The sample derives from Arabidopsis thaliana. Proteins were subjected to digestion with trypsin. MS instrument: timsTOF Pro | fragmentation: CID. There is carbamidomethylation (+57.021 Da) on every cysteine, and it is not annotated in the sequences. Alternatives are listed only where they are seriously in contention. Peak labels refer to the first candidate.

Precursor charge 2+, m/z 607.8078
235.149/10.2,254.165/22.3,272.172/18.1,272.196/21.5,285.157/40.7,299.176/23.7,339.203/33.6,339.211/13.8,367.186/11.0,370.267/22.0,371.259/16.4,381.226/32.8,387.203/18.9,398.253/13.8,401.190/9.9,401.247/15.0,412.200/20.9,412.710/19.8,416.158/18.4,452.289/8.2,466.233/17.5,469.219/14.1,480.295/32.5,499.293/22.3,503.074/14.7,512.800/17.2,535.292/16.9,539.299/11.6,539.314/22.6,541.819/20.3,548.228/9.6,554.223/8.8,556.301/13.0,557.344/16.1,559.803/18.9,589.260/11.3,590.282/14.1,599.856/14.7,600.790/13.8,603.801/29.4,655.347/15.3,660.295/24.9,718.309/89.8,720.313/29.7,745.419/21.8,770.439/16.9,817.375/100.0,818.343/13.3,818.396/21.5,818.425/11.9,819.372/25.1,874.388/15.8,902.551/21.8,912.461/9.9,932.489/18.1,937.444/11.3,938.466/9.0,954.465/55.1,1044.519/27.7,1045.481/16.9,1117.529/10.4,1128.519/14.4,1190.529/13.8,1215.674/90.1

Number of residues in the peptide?
Number of residues: 11.

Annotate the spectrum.
272.17 → y2 +PR
387.20 → y3 +D
589.26 → y5 +SD
718.31 → y6 +E
817.38 → y7 +V
1044.52 → y9 +NL
285.16 → b3 +VAN
254.17 → y2-H2O
912.46 → y8-H2O

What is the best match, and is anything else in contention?
  VANLVESDDPR - 99%